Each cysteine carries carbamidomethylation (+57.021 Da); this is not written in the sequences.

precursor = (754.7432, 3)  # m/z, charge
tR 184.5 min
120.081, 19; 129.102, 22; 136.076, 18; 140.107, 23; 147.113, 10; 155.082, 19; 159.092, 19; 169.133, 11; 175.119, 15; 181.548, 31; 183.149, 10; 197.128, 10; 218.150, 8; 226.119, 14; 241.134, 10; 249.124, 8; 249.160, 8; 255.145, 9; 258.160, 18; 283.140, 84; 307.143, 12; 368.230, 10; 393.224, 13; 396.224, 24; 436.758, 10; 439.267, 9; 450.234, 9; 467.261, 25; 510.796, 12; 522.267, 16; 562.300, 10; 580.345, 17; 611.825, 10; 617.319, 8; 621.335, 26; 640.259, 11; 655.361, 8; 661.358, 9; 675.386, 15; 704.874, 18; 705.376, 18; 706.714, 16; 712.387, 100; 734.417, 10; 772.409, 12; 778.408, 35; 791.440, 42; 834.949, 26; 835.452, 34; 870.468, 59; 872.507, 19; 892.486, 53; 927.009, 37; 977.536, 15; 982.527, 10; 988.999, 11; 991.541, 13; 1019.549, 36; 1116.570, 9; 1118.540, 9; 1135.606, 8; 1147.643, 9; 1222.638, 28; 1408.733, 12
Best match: APGQLALFSVSDK[Propionyl]TGLVEFAR, 0.40
Explained peaks: imm. F (120.081) | y1 (175.119) | b3 (226.119) | PGQ internal (283.140) | y3 (393.224) | y7++ (396.224) | a5 (439.267) | b5-NH3 (450.234) | b5 (467.261) | y4 (522.267) | PGQLAL internal (580.345) | y5 (621.335) | y6 (734.417) | y7 (791.440) | y8 (892.486)

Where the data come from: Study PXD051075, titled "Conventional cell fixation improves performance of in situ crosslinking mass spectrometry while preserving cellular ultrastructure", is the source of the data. The study covers Escherichia coli and Homo sapiens. Experimental condition: strain: A549; material: cells; treatment: no fixation; dose: 1 mM labeling reagent; time: 30 min labeling; medium: Ham's F-12K with 10% FBS. Proteolytic enzyme: trypsin. Which instrument and fragmentation? Orbitrap Eclipse and HCD.